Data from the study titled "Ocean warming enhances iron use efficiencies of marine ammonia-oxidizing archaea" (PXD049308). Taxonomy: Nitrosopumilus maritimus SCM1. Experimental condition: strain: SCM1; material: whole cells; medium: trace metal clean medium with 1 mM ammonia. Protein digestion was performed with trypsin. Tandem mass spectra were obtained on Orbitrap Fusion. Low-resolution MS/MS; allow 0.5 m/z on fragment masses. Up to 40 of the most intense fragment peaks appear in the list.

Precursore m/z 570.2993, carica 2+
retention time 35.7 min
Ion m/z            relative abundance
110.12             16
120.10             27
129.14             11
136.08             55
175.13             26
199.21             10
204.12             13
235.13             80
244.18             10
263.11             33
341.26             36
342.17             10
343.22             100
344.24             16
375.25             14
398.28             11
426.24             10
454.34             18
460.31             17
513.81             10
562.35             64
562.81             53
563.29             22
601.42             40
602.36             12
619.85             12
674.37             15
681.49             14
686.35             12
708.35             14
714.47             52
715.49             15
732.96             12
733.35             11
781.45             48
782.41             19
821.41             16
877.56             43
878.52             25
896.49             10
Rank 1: DFYLFLHGK (very strong)
Modifications: none | Theoretical neutral mass: 1138.5811 Da | Error: +2.6 ppm | Explained intensity: 56% | Cleavages seen: 6 of 8 | Measured neutral mass: 1138.584 Da | Residues the ladder does not order: D1-F2, G8-K9
Identified fragments:
110.12	H immonium
120.10	F immonium
129.14	y1-H2O
136.08	Y immonium
204.12	y2
235.13	a2
263.11	b2
341.26	y3
398.28	a3
426.24	b3
454.34	y4
601.42	y5
602.36	y5 isotope
686.35	b5
714.47	y6
715.49	y6 isotope
781.45	b6-H2O
782.41	b6-H2O isotope
877.56	y7
878.52	y7 isotope